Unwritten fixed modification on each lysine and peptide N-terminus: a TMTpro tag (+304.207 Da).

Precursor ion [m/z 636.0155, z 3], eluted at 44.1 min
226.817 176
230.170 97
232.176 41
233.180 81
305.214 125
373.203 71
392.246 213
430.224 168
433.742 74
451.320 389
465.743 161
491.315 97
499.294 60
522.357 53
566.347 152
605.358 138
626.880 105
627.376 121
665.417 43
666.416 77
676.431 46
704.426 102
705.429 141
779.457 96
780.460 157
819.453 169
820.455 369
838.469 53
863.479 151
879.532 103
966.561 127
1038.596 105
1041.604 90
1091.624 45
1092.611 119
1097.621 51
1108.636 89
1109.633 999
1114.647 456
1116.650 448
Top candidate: GHVM[+15.9949]NALPEDAK
ID confidence: 0.99
Calculated mass: 1905.0275 Da
Precursor mass error: -1.5 ppm
Bonds covered: 7 of 11
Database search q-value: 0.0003
Neutral mass: 1905.025 Da
Order not shown by the fragments: G1-H2, V3-M4, P8-D10
Annotation:
tag ion: 305.214
b4²⁺: 373.203
b5²⁺: 430.224
y1: 451.320
b6²⁺: 465.743
b2: 499.294
y2: 522.357
y5: 863.479

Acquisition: The peptides come from proteins digested with trypsin. Measured on Orbitrap Fusion Lumos.